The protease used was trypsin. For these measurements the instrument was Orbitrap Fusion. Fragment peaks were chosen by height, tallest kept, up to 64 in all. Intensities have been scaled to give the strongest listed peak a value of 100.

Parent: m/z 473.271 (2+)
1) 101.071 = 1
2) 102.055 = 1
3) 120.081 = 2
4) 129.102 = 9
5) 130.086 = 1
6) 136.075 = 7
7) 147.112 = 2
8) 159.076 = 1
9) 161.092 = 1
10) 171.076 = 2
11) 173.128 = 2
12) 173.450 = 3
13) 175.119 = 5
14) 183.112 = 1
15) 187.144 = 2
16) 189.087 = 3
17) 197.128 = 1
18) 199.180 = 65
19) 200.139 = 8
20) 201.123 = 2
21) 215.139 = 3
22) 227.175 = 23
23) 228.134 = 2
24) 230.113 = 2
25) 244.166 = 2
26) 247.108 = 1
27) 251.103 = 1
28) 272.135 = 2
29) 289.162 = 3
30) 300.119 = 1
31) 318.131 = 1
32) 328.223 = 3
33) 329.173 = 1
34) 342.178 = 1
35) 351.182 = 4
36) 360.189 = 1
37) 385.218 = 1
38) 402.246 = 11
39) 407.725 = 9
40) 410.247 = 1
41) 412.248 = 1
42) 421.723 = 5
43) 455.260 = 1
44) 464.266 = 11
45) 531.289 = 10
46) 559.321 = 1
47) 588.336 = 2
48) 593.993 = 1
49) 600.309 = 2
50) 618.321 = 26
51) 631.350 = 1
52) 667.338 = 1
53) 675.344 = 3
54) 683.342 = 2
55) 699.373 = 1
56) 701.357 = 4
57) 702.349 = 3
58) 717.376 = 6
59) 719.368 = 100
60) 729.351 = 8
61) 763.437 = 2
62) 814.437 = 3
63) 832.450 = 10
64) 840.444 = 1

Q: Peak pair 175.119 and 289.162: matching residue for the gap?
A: A residue mass of 114.043, that of asparagine (N), matches the observed gap of 114.043.

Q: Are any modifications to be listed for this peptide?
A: The answer is no.

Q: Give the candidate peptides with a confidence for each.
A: LLTSEINR
Assignment confidence: almost certain, 99%
Runners-up: n/a

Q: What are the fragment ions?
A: 102.055 imm E | 161.092 TS-28 internal | 171.076 TS-18 internal | 175.119 y1 | 187.144 LT-28 internal | 189.087 TS internal | 197.128 LT-18 internal | 199.180 a2 | 200.139 IN-28 internal | 215.139 LT internal | 227.175 b2 | 228.134 IN internal | 272.135 y2-17 | 289.162 y2 | 300.119 TSE-18 internal | 318.131 TSE internal | 328.223 b3 | 351.182 y6-18^2+ | 360.189 y6^2+ | 385.218 y3-17 | 402.246 y3 | 407.725 y7-18^2+ | 464.266 prec-18^2+ | 531.289 y4 | 600.309 y5-18 | 618.321 y5 | 701.357 y6-18 | 702.349 y6-17 | 719.368 y6 | 814.437 y7-18 | 832.450 y7

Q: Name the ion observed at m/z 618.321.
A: The signal at m/z 618.321 is annotated y5: the last 5 residues (SEINR), charge 1+.

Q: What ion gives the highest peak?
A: Peak m/z 719.368 -> y6: the last 6 residues (TSEINR), charge 1+.